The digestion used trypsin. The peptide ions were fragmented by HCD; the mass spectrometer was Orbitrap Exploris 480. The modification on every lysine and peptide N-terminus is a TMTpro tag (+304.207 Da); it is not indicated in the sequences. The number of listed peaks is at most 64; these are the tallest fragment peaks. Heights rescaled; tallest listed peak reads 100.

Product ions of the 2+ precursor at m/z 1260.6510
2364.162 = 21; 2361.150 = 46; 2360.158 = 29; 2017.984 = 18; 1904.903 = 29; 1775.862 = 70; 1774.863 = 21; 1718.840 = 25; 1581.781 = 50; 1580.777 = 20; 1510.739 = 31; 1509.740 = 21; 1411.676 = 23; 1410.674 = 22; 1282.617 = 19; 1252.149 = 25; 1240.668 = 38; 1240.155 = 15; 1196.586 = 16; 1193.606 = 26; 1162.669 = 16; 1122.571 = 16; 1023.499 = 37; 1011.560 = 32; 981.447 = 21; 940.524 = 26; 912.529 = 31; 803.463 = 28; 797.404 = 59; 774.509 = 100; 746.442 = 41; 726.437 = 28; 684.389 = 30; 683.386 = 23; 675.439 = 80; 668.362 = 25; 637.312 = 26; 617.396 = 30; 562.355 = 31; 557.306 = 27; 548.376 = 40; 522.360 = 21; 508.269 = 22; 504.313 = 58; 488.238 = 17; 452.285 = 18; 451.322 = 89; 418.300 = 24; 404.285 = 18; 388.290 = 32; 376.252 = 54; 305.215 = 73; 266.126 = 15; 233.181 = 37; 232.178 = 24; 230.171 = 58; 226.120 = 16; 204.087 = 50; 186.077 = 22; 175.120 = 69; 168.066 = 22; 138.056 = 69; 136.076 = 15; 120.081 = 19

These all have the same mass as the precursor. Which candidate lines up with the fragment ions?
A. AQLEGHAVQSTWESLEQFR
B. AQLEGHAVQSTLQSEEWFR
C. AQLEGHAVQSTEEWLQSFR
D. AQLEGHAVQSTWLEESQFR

Candidate B. Matched b and y ions stand at 13 for A, 16 for B, 13 for C and 13 for D.

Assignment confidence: near certain, 99%
Ion assignments: 175.120 = y1 | 508.269 = y3 | 637.312 = y4 | 981.447 = y7 | 1282.617 = y10 | 1410.674 = y11 | 1509.740 = y12 | 1580.777 = y13 | 1774.863 = y15 | 376.252 = b1 | 504.313 = b2 | 617.396 = b3 | 746.442 = b4 | 803.463 = b5 | 940.524 = b6 | 1011.560 = b7 | 912.529 = a6 | 266.126 = int GHA | 120.081 = immonium F | 305.215 = tag ion | 1411.676 = y11 13C | 1510.739 = y12 13C